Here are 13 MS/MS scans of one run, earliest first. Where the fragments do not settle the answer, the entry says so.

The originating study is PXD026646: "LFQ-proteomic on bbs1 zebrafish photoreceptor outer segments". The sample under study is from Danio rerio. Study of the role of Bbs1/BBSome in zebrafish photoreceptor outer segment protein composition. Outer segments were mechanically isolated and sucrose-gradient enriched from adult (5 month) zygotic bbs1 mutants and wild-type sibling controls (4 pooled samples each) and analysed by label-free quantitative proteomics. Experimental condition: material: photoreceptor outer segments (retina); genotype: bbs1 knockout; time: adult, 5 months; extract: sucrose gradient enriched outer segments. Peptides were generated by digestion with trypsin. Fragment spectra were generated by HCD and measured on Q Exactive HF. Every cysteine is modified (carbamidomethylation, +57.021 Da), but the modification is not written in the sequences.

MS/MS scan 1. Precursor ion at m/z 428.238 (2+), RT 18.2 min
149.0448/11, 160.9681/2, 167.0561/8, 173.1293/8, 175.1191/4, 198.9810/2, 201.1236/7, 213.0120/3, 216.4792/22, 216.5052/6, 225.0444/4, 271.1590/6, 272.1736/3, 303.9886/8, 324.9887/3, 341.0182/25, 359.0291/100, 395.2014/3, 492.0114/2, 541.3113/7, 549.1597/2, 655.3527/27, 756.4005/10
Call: VTGGPATPR - 0.90
Fragment matches: 175.1191 (y1), 272.1736 (y2), 541.3113 (y5), 271.1590 (y5²⁺), 655.3527 (y7), 756.4005 (y8), 201.1236 (b2), 173.1293 (a2)

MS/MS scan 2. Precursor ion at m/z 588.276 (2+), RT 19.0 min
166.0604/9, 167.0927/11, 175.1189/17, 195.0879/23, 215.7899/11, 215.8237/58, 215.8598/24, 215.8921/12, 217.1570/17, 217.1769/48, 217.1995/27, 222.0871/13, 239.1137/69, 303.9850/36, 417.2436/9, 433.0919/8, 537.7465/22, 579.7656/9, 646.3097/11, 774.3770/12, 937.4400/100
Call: THYQNDIER - 0.99
Fragment matches: 175.1189 (y1), 417.2436 (y3), 646.3097 (y5), 774.3770 (y6), 937.4400 (y7), 537.7465 (y8²⁺), 239.1137 (b2), 579.7656 (parent-NH3²⁺)

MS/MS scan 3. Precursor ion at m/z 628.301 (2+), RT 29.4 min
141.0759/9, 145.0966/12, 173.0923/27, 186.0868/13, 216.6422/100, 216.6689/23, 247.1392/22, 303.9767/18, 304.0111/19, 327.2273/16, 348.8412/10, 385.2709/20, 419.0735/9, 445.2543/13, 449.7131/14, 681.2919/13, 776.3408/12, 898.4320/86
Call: ATGQPYEQYAK - 0.60 or other - 0.40
Fragment matches: 898.4320 (y7), 449.7131 (y7²⁺), 173.0923 (b2), 145.0966 (a2), 681.2919 (internal PYEQY)

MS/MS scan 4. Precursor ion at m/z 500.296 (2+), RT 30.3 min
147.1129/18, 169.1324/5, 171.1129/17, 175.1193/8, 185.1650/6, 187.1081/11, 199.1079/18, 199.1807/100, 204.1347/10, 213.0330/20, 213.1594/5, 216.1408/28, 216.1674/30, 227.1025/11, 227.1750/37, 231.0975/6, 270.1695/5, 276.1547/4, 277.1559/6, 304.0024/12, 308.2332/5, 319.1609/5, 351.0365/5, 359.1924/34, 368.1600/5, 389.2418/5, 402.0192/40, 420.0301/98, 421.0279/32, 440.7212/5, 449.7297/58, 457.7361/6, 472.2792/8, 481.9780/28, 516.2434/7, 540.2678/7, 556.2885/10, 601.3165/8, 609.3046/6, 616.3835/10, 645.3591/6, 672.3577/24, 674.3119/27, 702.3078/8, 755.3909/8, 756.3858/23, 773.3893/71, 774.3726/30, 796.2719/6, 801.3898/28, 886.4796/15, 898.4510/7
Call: LIQQQLEK - 0.70 or other - 0.30
Fragment matches: 147.1129 (y1), 276.1547 (y2), 389.2418 (y3), 645.3591 (y5), 227.1750 (b2), 755.3909 (y6-H2O), 756.3858 (y6-NH3), 199.1807 (a2)
Likely also present: TPEAELPDK, charge 2, m/z 500.25; its peaks: 199.1079 (b2), 359.1924 (y3), 472.2792 (y4), 601.3165 (y5), 672.3577 (y6), 898.4510 (y8)

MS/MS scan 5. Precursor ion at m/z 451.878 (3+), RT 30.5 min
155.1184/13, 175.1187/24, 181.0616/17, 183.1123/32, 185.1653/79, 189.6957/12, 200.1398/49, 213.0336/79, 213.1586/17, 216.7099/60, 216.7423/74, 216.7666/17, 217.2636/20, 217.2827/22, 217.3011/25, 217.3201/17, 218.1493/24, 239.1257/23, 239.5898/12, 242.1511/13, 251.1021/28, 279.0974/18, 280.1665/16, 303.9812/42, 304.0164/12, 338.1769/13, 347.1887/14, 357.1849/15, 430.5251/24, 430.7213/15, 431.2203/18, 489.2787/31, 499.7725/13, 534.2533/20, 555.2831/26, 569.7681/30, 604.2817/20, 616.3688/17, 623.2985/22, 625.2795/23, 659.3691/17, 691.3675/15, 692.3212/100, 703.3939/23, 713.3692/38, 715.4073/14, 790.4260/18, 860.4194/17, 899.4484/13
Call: SQDYFSHNTVR - 0.75 or other - 0.25
Fragment matches: 175.1187 (y1), 489.2787 (y4), 713.3692 (y6), 357.1849 (y6²⁺), 430.7213 (y7²⁺), 569.7681 (y9²⁺), 625.2795 (y10-NH3²⁺)

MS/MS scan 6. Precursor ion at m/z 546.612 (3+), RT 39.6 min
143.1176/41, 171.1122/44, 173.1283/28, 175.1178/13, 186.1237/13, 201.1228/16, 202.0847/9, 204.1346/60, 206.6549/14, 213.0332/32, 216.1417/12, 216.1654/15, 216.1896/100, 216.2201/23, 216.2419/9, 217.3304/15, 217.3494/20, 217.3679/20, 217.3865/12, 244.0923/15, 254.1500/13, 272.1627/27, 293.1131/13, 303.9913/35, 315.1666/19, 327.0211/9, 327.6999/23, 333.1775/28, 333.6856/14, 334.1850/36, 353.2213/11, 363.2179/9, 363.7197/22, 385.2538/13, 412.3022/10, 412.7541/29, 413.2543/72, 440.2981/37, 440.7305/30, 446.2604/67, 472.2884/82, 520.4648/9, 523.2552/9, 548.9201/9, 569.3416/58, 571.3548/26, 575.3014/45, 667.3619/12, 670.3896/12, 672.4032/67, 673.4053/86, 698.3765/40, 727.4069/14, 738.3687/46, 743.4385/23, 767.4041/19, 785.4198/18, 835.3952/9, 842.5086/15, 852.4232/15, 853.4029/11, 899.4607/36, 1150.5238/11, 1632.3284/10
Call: not identified

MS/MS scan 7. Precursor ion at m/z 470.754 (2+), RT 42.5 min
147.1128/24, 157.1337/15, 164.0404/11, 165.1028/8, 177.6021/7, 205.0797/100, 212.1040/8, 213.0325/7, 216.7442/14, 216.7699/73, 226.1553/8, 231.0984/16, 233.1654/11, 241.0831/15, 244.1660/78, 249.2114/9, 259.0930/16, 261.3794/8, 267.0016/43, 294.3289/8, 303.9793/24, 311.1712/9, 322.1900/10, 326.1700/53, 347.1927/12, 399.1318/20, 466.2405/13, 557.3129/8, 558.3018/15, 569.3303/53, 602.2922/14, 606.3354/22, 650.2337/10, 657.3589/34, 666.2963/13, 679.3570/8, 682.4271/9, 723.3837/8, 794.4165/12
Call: EEIPLDPK - 0.80 or other - 0.20
Fragment matches: 147.1128 (y1), 244.1660 (y2), 569.3303 (y5), 259.0930 (b2), 226.1553 (y2-H2O), 794.4165 (y7-NH3), 241.0831 (b2-H2O), 231.0984 (a2), 326.1700 (internal PLD)

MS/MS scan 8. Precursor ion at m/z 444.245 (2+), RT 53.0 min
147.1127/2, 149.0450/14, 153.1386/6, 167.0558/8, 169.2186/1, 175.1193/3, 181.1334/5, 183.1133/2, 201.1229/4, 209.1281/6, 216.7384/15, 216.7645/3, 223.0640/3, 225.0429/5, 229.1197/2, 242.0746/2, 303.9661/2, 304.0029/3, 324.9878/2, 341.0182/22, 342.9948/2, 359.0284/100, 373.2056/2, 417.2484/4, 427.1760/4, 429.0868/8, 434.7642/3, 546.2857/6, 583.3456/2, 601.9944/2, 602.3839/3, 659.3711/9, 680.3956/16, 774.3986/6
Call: LDIEIER - 0.90
Fragment matches: 175.1193 (y1), 417.2484 (y3), 546.2857 (y4), 659.3711 (y5), 774.3986 (y6), 229.1197 (b2), 201.1229 (a2)

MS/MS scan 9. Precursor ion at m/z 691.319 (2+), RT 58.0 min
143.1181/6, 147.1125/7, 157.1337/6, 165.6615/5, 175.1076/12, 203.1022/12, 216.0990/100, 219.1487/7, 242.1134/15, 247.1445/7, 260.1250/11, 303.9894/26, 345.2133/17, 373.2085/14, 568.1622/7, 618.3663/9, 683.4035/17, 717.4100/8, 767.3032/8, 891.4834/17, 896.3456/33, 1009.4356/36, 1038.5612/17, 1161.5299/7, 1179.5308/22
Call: none found

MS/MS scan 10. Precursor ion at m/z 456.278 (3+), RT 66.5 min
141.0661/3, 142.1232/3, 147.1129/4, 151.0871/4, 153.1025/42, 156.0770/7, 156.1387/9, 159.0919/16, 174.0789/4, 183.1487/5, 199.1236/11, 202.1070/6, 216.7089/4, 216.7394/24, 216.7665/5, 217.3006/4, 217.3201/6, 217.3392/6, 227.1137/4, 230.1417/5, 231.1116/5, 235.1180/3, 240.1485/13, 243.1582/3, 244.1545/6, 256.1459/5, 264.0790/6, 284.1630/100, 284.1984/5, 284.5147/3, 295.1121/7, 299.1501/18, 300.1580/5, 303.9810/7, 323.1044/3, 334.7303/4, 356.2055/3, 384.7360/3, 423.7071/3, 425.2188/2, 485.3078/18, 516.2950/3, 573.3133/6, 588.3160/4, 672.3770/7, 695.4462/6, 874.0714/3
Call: IPHPGAVPLPGLAK - 0.50 or other - 0.50
Fragment matches: 147.1129 (y1), 485.3078 (y5), 243.1582 (y5²⁺), 695.4462 (y7), 573.3133 (b6), 672.3770 (b7), 183.1487 (a2)

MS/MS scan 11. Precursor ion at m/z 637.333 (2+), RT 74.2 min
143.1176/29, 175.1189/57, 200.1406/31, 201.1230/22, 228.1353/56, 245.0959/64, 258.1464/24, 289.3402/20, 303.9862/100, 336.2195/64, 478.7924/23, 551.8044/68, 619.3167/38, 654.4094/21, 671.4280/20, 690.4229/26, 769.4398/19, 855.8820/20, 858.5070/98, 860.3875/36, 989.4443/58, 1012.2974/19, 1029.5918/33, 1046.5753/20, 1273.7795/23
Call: no peptide assigned

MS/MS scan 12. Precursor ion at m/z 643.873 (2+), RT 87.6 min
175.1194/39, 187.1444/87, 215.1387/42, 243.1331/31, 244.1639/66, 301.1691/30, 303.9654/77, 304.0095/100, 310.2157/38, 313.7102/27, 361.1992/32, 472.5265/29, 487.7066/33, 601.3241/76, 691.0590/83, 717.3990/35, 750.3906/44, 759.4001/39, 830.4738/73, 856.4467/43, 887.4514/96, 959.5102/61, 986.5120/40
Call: ITLEIMTLQPK - 0.95
Fragment matches: 244.1639 (y2), 717.3990 (y6), 830.4738 (y7), 959.5102 (y8), 215.1387 (b2), 310.2157 (b3-H2O), 187.1444 (a2)

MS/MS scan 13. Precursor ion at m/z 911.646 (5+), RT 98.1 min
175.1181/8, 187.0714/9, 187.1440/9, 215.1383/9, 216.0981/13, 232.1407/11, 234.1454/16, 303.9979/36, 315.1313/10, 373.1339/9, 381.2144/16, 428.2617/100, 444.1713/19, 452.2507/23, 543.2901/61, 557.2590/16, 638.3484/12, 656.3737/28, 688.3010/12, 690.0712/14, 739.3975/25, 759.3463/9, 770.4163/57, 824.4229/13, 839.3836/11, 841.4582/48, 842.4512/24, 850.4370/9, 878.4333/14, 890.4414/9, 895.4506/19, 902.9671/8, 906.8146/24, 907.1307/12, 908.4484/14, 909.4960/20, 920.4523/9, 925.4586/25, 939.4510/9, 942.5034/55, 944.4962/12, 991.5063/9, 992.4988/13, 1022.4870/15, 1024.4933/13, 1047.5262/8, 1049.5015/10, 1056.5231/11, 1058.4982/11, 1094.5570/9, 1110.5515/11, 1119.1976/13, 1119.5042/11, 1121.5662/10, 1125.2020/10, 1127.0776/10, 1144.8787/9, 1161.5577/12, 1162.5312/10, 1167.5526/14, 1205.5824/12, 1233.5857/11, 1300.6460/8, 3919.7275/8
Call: no peptide assigned